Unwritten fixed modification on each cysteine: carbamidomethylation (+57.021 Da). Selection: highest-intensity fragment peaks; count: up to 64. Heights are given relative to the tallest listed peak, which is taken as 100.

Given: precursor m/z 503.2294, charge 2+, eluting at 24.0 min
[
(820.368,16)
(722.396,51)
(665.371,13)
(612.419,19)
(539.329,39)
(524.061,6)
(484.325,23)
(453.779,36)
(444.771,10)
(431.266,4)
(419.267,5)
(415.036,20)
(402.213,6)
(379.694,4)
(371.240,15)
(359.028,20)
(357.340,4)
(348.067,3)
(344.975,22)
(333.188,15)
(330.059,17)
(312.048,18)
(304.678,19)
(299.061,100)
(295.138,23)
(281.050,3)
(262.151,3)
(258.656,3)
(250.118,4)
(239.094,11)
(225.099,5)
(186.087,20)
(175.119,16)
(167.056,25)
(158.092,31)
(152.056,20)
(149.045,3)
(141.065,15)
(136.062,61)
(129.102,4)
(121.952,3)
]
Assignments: y(1)+ +R (175.119); y(3)+ +PV (371.240); y(5)+ +PA (539.329); y(8)+ +GGS[+79.9663] (820.368); b(2)+ +NA (186.087); y(6)-H3PO4++ (304.678); y(7)-H3PO4+ (665.371); y(7)-H3PO4++ (333.188); y(8)-H3PO4+ (722.396); b(3)-H2O+ (225.099); a(2)+ (158.092)
Call: NAGGS[+79.9663]PAPVR (0.99)
Mods: phosphorylation on S5 | Formula: C38H65N14O16P | Theoretical neutral mass: 1004.4441 Da | Error: +0.2 ppm | Share of listed intensity explained: 33% | From protein: MAP7 domain-containing protein 1 (MAP7D1, Q3KQU3) | Taxon: Homo sapiens | Observed mass: 1004.444 Da | Order not fixed by the main ion series: N1-A2, G3-S5, P6-A7, P8-V9

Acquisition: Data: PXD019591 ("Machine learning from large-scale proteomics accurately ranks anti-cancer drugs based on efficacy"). Origin (species): Homo sapiens. Proteomic and phosphoproteomic profiling of a panel of AML, esophageal and hepatocellular carcinoma cell lines, each grown in three independent cultures, to train a machine learning model that ranks anti-cancer drugs by efficacy. Runs are basal profiles without drug treatment. Recorded for this sample: material: cancer cell line. Cleavage enzyme: trypsin. MS instrument: Q Exactive Plus.